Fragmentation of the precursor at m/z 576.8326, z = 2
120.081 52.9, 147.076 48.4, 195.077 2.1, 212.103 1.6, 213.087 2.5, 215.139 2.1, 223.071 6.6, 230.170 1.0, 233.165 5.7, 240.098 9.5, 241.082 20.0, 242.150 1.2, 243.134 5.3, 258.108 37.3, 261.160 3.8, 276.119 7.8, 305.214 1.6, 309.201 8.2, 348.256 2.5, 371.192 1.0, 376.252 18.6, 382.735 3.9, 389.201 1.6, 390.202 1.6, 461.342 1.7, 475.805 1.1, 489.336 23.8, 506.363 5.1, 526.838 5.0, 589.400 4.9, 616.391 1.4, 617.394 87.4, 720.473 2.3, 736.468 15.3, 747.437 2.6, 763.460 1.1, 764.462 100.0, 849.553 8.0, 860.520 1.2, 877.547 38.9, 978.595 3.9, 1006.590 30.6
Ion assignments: {"b4": 764.462, "b3": 617.394, "immonium F": 120.081, "y1": 147.076, "b5": 877.547, "y2-H2O": 258.108, "b6": 1006.590, "b2": 489.336, "b1": 376.252, "a4": 736.468, "a5": 849.553, "y2": 276.119, "internal FL-CO": 233.165, "internal LE": 243.134, "a3": 589.400, "a6": 978.595, "internal FL": 261.160, "b4-NH3": 747.437, "a1": 348.256, "internal LE-CO": 215.139, "a2": 461.342, "internal FLE": 390.202, "y3": 389.201, "whole tag": 305.214, "internal LQ": 242.150, "b5-NH3": 860.520, "y3-H2O": 371.192}
Assignment: (+304.21)-ALQFLEQ [0.99]
PTMs: a TMTpro tag on the N-terminus; Bonds covered: 6 of 6; Source protein: T-complex protein 1 subunit zeta (Cct6a, P80317); Taxon: Mus musculus; Cleavage: one end was not made by the enzyme

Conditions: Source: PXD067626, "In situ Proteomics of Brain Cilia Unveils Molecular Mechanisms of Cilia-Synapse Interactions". The sample derives from Mus musculus. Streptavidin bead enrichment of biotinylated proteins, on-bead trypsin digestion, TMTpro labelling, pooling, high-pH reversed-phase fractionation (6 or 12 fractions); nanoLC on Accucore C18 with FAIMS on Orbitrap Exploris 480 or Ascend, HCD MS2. Sample conditions: extract: streptavidin-enriched biotinylated proteins; fraction: fraction 5. The proteins were cleaved with trypsin. Precursors were fragmented using HCD.